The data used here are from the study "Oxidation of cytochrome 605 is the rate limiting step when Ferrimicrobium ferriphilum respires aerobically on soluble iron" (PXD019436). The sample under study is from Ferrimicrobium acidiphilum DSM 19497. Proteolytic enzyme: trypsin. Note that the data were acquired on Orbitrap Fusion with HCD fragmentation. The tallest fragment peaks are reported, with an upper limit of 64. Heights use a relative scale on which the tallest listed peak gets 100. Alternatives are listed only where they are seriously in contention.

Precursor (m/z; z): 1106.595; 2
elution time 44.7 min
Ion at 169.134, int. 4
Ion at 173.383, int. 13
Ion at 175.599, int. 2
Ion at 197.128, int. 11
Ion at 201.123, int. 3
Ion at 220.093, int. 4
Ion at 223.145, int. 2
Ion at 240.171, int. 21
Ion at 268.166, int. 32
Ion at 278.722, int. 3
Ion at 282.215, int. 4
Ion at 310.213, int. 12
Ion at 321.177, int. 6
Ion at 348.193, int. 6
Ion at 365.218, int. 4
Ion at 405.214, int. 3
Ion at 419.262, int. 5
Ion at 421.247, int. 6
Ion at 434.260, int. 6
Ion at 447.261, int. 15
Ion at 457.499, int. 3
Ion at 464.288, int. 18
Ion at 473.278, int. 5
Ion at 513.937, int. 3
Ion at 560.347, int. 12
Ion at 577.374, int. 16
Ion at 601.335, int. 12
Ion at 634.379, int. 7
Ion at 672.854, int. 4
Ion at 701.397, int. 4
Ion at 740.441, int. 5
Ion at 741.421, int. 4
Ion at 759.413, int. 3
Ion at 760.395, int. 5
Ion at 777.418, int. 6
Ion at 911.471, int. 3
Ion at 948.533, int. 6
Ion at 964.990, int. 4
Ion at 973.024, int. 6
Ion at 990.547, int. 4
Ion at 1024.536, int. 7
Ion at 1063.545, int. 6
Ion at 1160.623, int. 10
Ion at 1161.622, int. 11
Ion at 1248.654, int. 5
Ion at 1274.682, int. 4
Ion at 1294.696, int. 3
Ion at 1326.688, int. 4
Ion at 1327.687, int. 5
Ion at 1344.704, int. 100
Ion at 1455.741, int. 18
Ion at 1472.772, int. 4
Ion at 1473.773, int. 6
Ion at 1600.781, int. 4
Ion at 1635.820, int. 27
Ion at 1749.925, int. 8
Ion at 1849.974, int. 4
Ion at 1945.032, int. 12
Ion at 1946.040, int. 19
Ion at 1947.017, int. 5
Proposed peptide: (+26)-QLPVIYQPSPDNSISLISSK
Conf.: 0.90
PTMs: an acetaldehyde adduct on the N-terminus
Matched intensity: 79%
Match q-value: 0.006
Protein match: Periplasmic oligopeptide-binding protein (oppA, A0A0D8FXN5)
Position in protein: 586-605
Order not fixed by the main ion series: Q1-L2, P8-S9, N12-I14, S15-L16, S18-K20
Explained peaks:
* 321.177 = y3
* 434.260 = y4
* 634.379 = y6
* 948.533 = y9
* 1063.545 = y10
* 1160.623 = y11
* 1344.704 = y13
* 672.854 = y13^2
* 1472.772 = y14
* 1635.820 = y15
* 1945.032 = y18
* 973.024 = y18^2
* 268.166 = b2
* 365.218 = b3
* 464.288 = b4
* 577.374 = b5
* 740.441 = b6
* 1326.688 = y13-H2O
* 1327.687 = y13-NH3
* 1455.741 = y14-NH3
* 348.193 = b3-NH3
* 447.261 = b4-NH3
* 560.347 = b5-NH3
* 240.171 = a2
* 169.134 = int(PV-CO)
* 197.128 = int(PV)
* 201.123 = int(SI)
* 310.213 = int(LPV)
* 405.214 = int(IYQ)
* 473.278 = int(PVIY)
* 601.335 = int(PVIYQ)
* 1161.622 = y11 isotope
* 1473.773 = y14 isotope
* 1946.040 = y18 isotope